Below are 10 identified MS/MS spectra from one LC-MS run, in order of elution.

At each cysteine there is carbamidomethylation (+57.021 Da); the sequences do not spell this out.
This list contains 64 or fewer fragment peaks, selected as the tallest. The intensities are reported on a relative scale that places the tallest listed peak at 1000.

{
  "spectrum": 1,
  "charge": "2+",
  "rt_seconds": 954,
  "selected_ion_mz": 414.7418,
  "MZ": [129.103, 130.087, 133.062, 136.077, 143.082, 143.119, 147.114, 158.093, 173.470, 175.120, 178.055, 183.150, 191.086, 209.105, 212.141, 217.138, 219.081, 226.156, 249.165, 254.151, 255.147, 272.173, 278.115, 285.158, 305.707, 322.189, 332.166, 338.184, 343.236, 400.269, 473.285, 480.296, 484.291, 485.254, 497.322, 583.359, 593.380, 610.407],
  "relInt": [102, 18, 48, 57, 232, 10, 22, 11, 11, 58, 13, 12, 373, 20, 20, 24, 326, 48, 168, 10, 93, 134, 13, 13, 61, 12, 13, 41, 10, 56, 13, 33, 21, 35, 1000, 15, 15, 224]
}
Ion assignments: y1 at 175.12; y2 at 272.17; y3 at 400.27; y4 at 497.32; y4^2 at 249.17; y5 at 610.41; y5^2 at 305.71; b2 at 219.08; b3 at 332.17; y1-NH3 at 158.09; y2-NH3 at 255.15; y4-NH3 at 480.30; y5-NH3 at 593.38; a2 at 191.09; int(PK) at 226.16
Proposed peptide: SMLPKPR
Match confidence: 0.99
Cleavages seen: 5 of 6
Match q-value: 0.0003
Protein match: C-type diheme-containing protein (KsCSTR_49500, Q1PVE1)
Position in protein: 70-76
Species: Kuenenia stuttgartiensis

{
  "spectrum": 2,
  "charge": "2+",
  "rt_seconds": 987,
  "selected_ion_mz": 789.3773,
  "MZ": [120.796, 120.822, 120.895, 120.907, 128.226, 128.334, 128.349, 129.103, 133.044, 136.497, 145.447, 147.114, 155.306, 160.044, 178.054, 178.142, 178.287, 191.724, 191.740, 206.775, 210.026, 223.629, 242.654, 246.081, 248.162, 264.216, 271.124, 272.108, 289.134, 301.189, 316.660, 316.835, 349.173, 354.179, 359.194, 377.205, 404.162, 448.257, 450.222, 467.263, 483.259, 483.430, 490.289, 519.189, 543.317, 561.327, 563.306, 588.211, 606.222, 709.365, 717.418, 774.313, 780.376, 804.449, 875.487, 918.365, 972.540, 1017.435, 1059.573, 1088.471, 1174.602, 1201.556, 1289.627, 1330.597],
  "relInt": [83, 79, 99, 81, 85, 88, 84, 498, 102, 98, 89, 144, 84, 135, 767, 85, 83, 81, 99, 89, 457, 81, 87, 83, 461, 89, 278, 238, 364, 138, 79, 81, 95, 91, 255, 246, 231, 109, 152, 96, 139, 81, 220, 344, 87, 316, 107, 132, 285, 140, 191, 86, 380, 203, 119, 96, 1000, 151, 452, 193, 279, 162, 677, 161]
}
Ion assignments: y1 at 147.11; y2 at 248.16; y3 at 377.21; y4 at 490.29; y5 at 561.33; y7 at 717.42; y8 at 804.45; y9 at 875.49; y10 at 972.54; y11 at 1059.57; y12 at 1174.60; y13 at 1289.63; y14^2 at 709.37; b2 at 289.13; b3 at 404.16; b4 at 519.19; b5 at 606.22; b7 at 774.31; b9 at 918.37; b10 at 1017.44; b11 at 1088.47; b12 at 1201.56; b13 at 1330.60; y1-H2O at 129.10; y3-H2O at 359.19; y5-H2O at 543.32; b2-H2O at 271.12; b2-NH3 at 272.11; b5-H2O at 588.21; a1 at 133.04; p-H2O^2 at 780.38; int(PASGVA) at 483.26
Proposed peptide: CKDDSPASGVAIETK
Match confidence: 0.99
Cleavages seen: 14 of 14
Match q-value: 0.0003
Protein match: Exported protein (KsCSTR_20780, Q1Q2W2)
Position in protein: 65-79
Species: Kuenenia stuttgartiensis

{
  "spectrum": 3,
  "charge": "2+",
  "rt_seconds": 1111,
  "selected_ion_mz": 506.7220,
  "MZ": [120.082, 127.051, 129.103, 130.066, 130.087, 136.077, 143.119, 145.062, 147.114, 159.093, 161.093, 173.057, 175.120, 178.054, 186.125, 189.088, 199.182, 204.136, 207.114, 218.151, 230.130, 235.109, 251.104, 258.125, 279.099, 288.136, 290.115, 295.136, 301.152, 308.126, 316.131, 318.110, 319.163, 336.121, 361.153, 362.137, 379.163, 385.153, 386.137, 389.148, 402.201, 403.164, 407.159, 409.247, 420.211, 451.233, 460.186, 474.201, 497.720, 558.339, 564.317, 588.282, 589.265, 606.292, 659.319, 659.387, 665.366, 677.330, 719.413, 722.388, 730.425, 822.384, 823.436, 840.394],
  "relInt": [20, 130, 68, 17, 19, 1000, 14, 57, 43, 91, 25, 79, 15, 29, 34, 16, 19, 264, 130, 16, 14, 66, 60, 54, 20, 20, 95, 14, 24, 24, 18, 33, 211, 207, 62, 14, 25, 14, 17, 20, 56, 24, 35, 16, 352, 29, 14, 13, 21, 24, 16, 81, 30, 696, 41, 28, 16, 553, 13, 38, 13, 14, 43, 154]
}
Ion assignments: y1 at 147.11; y2 at 204.14; y3 at 319.16; y4 at 420.21; y5 at 606.29; y6 at 677.33; y7 at 840.39; b2 at 173.06; b3 at 336.12; b4 at 407.16; y1-H2O at 129.10; y1-NH3 at 130.09; y2-H2O at 186.13; y3-H2O at 301.15; y4-H2O at 402.20; y5-H2O at 588.28; y5-NH3 at 589.27; y5-NH3^2 at 295.14; y6-H2O at 659.32; y7-H2O at 822.38; b3-H2O at 318.11; b4-H2O at 389.15; a2 at 145.06; a3 at 308.13; a4 at 379.16; p-H2O^2 at 497.72; int(YA-CO) at 207.11; int(AW-CO) at 230.13; int(YA) at 235.11; int(DY-CO) at 251.10; int(AW) at 258.13; int(DY) at 279.10; int(WT) at 288.14; int(WTD-H2O) at 385.15; int(WTD) at 403.16; int(WTDG) at 460.19; int(AWTD) at 474.20; imm. Y at 136.08; imm. W at 159.09
Proposed peptide: GDYAWTDGK
Match confidence: 0.99
Cleavages seen: 7 of 8
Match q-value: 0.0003
Protein match: Cytochrome c family protein (KsCSTR_29640, Q1Q5N8)
Position in protein: 83-91
Species: Kuenenia stuttgartiensis

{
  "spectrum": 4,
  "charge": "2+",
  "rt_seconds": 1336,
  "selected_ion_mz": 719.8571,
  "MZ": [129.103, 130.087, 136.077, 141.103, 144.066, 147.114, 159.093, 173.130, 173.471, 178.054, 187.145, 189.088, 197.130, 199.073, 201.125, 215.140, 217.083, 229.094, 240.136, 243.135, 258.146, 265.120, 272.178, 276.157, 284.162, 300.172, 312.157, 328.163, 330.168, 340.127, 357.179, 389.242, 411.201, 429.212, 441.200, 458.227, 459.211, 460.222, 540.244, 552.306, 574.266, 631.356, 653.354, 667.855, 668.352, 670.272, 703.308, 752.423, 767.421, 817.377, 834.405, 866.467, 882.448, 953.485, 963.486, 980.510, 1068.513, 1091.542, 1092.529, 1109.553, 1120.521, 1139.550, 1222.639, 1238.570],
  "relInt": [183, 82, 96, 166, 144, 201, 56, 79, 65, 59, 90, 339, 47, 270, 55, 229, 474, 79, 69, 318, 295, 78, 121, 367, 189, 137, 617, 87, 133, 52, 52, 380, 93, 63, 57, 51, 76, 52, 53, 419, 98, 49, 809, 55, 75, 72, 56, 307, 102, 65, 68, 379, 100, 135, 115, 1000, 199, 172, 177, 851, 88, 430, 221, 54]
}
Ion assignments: y1 at 147.11; y2 at 276.16; y3 at 389.24; y4 at 552.31; y5 at 653.35; y6 at 752.42; y7 at 866.47; y8 at 980.51; y9 at 1109.55; y10 at 1222.64; b2 at 217.08; b3 at 330.17; b4 at 459.21; y1-H2O at 129.10; y1-NH3 at 130.09; y2-H2O at 258.15; y8-NH3 at 963.49; y9-H2O at 1091.54; y9-NH3 at 1092.53; b2-H2O at 199.07; b3-H2O at 312.16; b4-H2O at 441.20; b6-NH3 at 670.27; a2 at 189.09; int(VT-CO) at 173.13; int(TL-CO) at 187.15; int(TL-H2O) at 197.13; int(VT) at 201.13; int(TL) at 215.14; int(NN) at 229.09; int(LE) at 243.14; int(TY) at 265.12; int(NNV) at 328.16; int(LEN) at 357.18; int(NNVT) at 429.21; int(TLEN) at 458.23; imm. Y at 136.08
Proposed peptide: DTLENNVTYIEK
Match confidence: 0.99
Cleavages seen: 10 of 11
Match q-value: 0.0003
Protein match: Amidohydrolase (KsCSTR_08220, Q1PZA6)
Position in protein: 313-324
Species: Kuenenia stuttgartiensis
Probably mixed in: LWADADVNEHLR, charge 2, m/z 719.86; its peaks: b2 at 300.17; y5 at 668.35; y6 at 767.42; y7 at 882.45; y8 at 953.49; y9 at 1068.51; y10 at 1139.55

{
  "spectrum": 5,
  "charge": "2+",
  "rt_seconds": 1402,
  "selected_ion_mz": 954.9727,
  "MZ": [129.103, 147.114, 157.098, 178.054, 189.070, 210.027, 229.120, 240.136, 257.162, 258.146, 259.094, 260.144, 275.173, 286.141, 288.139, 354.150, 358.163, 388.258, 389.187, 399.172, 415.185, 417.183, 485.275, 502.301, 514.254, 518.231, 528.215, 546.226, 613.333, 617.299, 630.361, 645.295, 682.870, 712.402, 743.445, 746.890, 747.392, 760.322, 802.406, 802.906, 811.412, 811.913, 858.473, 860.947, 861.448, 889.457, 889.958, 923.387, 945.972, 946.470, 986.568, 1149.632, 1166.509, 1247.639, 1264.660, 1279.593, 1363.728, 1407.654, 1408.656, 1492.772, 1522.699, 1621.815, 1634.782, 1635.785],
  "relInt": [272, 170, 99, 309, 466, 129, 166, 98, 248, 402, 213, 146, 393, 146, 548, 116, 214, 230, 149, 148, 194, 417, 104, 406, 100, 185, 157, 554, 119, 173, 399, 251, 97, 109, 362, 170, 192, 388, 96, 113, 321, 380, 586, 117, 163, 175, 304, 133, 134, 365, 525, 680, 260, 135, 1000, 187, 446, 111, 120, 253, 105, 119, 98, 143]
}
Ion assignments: y1 at 147.11; y2 at 275.17; y3 at 388.26; y4 at 502.30; y5 at 630.36; y6 at 743.45; y7 at 858.47; y8 at 986.57; y9 at 1149.63; y10 at 1264.66; y11 at 1363.73; y12 at 1492.77; y12^2 at 746.89; y13 at 1621.82; y13^2 at 811.41; y14^2 at 860.95; y15^2 at 889.46; b2 at 189.07; b3 at 288.14; b4 at 417.18; b5 at 546.23; b6 at 645.30; b7 at 760.32; b8 at 923.39; b10 at 1166.51; b11 at 1279.59; b12 at 1407.65; b14 at 1634.78; y1-H2O at 129.10; y2-H2O at 257.16; y2-NH3 at 258.15; y4-NH3 at 485.28; y5-NH3 at 613.33; y10-NH3 at 1247.64; y13-H2O^2 at 802.41; b4-H2O at 399.17; b5-H2O at 528.22; a3 at 260.14; a4 at 389.19; a5 at 518.23; a6 at 617.30; p-H2O^2 at 945.97; p-NH3^2 at 946.47; int(GV) at 157.10; int(VE) at 229.12; int(EE) at 259.09; int(GVE) at 286.14; int(VEE) at 358.16; int(GVEE) at 415.19; y12^2 M+1 at 747.39; y13-H2O^2 M+1 at 802.91; y13^2 M+1 at 811.91; y14^2 M+1 at 861.45; y15^2 M+1 at 889.96; b12 M+1 at 1408.66; b14 M+1 at 1635.79
Proposed peptide: MGVEEVDYKDIQNLQK
Match confidence: 0.99
Cleavages seen: 15 of 15
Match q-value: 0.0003
Protein match: Small ribosomal subunit protein bS18 (rpsR, Q1Q7I5)
Position in protein: 17-32
Species: Kuenenia stuttgartiensis

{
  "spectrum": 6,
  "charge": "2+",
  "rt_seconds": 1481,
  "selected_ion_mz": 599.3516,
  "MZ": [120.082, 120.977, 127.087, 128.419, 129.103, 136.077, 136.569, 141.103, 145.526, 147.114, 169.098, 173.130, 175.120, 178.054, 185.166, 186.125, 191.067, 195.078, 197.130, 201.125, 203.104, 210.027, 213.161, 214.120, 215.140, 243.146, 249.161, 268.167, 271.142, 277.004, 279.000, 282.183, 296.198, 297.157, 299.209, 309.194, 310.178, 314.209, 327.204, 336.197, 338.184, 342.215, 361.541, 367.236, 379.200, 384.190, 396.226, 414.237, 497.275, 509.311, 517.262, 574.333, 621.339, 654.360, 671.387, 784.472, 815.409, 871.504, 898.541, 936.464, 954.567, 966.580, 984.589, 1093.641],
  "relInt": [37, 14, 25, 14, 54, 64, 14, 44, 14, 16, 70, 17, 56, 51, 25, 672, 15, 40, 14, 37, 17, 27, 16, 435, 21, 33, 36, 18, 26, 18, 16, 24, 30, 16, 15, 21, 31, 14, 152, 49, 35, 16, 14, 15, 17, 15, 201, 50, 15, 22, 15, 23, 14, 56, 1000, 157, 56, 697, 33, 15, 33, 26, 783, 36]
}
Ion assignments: y1 at 175.12; y5 at 574.33; y6 at 671.39; y6^2 at 336.20; y7 at 784.47; y8 at 871.50; y9 at 984.59; b2 at 214.12; b3 at 327.20; b4 at 414.24; y3-NH3 at 342.22; y6-NH3 at 654.36; y9-H2O at 966.58; b3-H2O at 309.19; b3-NH3 at 310.18; b4-H2O at 396.23; b5-H2O at 509.31; a2 at 186.13; a3 at 299.21; int(LS-CO) at 173.13; int(VL-CO) at 185.17; int(LS) at 201.13; int(VL) at 213.16; int(LSI-H2O) at 296.20; int(LSI) at 314.21; int(PNTA) at 384.19; int(PNTAL) at 497.28
Proposed peptide: NVLSIPNTALR
Match confidence: 0.99
Cleavages seen: 6 of 10
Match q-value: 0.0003
Protein match: Putative RND multidrug efflux membrane fusion protein MexC (MexC, Q1PZ46)
Position in protein: 301-311
Species: Kuenenia stuttgartiensis

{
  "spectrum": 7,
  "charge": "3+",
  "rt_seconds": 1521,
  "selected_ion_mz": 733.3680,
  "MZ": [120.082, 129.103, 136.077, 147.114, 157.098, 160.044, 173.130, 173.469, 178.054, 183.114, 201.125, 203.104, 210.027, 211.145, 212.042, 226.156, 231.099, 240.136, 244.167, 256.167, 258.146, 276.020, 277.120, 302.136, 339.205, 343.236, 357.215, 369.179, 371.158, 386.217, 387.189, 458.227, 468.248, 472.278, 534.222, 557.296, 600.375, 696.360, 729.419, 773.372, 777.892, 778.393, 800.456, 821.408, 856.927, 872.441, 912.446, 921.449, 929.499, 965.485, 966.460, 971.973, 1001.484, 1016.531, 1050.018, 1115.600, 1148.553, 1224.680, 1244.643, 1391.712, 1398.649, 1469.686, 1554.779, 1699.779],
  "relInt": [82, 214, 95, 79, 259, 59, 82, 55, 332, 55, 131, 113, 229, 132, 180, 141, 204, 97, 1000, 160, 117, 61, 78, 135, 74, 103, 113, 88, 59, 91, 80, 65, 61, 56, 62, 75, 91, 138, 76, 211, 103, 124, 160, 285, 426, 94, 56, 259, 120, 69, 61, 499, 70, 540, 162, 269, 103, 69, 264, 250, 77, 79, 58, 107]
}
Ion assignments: y1 at 147.11; y2 at 244.17; y3 at 343.24; y4 at 472.28; y5 at 600.38; y6 at 729.42; y7 at 800.46; y8 at 929.50; y9 at 1016.53; y10 at 1115.60; y11 at 1244.64; y12 at 1391.71; y12^2 at 696.36; y13 at 1554.78; y13^2 at 777.89; y14^2 at 821.41; y15^2 at 856.93; y16^2 at 921.45; y17^2 at 971.97; y19^2 at 1050.02; b2 at 157.10; b3 at 256.17; b4 at 357.22; b6 at 557.30; b13 at 1398.65; b14 at 1469.69; y2-H2O at 226.16; y16-H2O^2 at 912.45; b4-H2O at 339.21; b5-H2O at 468.25; a2 at 129.10; int(VT-CO) at 173.13; int(VT-H2O) at 183.11; int(VT) at 201.13; int(TE-CO) at 203.10; int(TE) at 231.10; int(EK-H2O) at 240.14; int(EK) at 258.15; int(FE) at 277.12; int(TEA) at 302.14; int(EKE-H2O) at 369.18; int(EKE) at 387.19; int(EAEK) at 458.23; imm. F at 120.08; imm. Y at 136.08; y13^2 M+1 at 778.39
Proposed peptide: VGVTEASYFEVSEAEKEVPK
Match confidence: 0.99
Cleavages seen: 19 of 19
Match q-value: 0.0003
Protein match: LemA family protein (KsCSTR_42050, Q1PXH0)
Position in protein: 165-184
Species: Kuenenia stuttgartiensis

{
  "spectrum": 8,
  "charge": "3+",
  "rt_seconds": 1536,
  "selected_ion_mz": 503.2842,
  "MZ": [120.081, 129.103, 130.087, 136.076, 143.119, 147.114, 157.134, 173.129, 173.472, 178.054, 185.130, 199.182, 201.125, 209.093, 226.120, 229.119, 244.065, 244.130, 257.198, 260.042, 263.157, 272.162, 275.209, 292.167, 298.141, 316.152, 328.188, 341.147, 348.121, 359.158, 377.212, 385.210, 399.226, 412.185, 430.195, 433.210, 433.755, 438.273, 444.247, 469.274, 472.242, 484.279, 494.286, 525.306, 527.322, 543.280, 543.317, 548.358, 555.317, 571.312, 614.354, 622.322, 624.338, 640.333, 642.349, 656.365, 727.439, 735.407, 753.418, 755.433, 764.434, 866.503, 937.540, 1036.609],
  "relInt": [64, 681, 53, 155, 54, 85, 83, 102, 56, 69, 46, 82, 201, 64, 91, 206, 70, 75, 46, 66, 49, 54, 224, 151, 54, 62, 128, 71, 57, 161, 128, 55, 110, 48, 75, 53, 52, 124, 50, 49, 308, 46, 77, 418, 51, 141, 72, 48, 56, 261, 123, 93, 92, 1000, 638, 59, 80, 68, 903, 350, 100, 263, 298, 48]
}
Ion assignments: y1 at 147.11; y2 at 275.21; y3 at 438.27; y4 at 525.31; y4^2 at 263.16; y5 at 640.33; y6 at 753.42; y6^2 at 377.21; y7 at 866.50; y7^2 at 433.76; y8 at 937.54; y8^2 at 469.27; y9 at 1036.61; b2 at 244.13; b3 at 359.16; b4 at 472.24; b5 at 571.31; b6 at 642.35; b7 at 755.43; y1-H2O at 129.10; y1-NH3 at 130.09; y2-H2O at 257.20; y5-H2O at 622.32; y6-H2O at 735.41; b2-H2O at 226.12; b3-H2O at 341.15; b6-H2O at 624.34; a4 at 444.25; a5 at 543.32; a6 at 614.35; a7 at 727.44; int(AL-CO) at 157.13; int(AL) at 185.13; int(DL-CO) at 201.13; int(DL) at 229.12; int(YK) at 292.17; int(LDS-H2O) at 298.14; int(LDS) at 316.15; int(DLV) at 328.19; int(DLVA) at 399.23; imm. Y at 136.08
Proposed peptide: DKDLVALLDSYKK
Match confidence: 0.99
Cleavages seen: 11 of 12
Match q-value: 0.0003
Protein match: Putative Na(+)-translocating NADH-quinone reductase subunit F (NqrF, Q1Q254)
Position in protein: 533-545
Species: Kuenenia stuttgartiensis

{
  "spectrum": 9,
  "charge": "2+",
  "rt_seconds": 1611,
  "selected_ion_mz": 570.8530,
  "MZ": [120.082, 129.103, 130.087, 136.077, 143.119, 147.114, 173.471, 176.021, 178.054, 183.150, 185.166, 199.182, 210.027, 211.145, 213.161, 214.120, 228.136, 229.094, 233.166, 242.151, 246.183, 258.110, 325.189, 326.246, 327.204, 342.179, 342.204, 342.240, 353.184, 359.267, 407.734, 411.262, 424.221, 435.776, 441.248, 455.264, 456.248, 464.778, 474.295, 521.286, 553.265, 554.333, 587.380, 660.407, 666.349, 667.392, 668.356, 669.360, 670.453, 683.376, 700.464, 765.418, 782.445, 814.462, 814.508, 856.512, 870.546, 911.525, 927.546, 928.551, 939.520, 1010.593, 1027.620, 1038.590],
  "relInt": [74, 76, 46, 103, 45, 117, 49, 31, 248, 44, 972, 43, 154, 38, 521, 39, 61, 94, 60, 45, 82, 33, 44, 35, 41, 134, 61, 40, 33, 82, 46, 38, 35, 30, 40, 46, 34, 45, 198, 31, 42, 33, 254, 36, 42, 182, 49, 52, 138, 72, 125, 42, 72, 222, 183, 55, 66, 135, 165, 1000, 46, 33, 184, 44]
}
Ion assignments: y1 at 147.11; y2 at 246.18; y3 at 359.27; y4 at 474.30; y5 at 587.38; y6 at 700.46; y7 at 814.51; y8 at 928.55; y8^2 at 464.78; y9 at 1027.62; b2 at 213.16; b3 at 327.20; b4 at 441.25; b5 at 554.33; b7 at 782.45; y1-H2O at 129.10; y1-NH3 at 130.09; y3-NH3 at 342.24; y8-NH3 at 911.53; y9-NH3 at 1010.59; b4-NH3 at 424.22; b7-NH3 at 765.42; a2 at 185.17; int(VN) at 214.12; int(NL) at 228.14; int(NN) at 229.09; int(NNL) at 342.18; int(LID) at 342.20; int(NNLI) at 455.26; int(NLID) at 456.25
Proposed peptide: IVNNLIDIVK
Match confidence: 0.99
Cleavages seen: 9 of 9
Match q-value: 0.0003

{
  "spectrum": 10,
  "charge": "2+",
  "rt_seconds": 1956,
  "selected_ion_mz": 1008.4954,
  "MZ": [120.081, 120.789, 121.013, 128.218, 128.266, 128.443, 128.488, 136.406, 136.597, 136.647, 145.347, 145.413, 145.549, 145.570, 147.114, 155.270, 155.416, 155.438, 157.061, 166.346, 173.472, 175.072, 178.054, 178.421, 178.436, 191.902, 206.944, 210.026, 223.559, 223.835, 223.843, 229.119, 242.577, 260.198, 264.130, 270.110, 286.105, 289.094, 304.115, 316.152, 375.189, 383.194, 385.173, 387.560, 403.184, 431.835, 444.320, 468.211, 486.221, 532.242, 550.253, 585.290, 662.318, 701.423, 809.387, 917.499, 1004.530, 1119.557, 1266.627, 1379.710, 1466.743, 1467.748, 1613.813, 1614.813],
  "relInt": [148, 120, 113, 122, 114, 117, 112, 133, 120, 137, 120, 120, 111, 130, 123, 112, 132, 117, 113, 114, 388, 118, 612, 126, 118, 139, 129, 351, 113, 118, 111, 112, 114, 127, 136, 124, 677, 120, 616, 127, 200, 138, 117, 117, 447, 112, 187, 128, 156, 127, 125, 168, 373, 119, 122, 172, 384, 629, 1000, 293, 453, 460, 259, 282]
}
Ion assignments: y1 at 147.11; y2 at 260.20; y4 at 444.32; y6 at 701.42; y8 at 917.50; y9 at 1004.53; y10 at 1119.56; y11 at 1266.63; y12 at 1379.71; y13 at 1466.74; y14 at 1613.81; b2 at 175.07; b3 at 304.12; b4 at 403.18; b5 at 550.25; b2-H2O at 157.06; b3-H2O at 286.11; b4-H2O at 385.17; b5-H2O at 532.24; a4 at 375.19; int(EV) at 229.12; int(SEV) at 316.15; imm. F at 120.08; y13 M+1 at 1467.75; y14 M+1 at 1614.81
Proposed peptide: SSEVFSLFDSSEQEALLK
Match confidence: 0.99
Cleavages seen: 13 of 17
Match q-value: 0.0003
Protein match: Magnesium transporter MgtE (mgt, Q1Q0G4)
Position in protein: 71-88
Species: Kuenenia stuttgartiensis

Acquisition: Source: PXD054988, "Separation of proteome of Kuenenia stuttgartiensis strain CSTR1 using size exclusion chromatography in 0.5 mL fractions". The sample under study is from Candidatus Kuenenia stuttgartensis. Recorded for this sample: run type: fraction series; strain: CSTR1; material: cell extract; extract: size exclusion fraction F3 (0.5 mL); fraction: F3. Digestion: trypsin. The peptide ions were fragmented by HCD; the mass spectrometer was Orbitrap Fusion.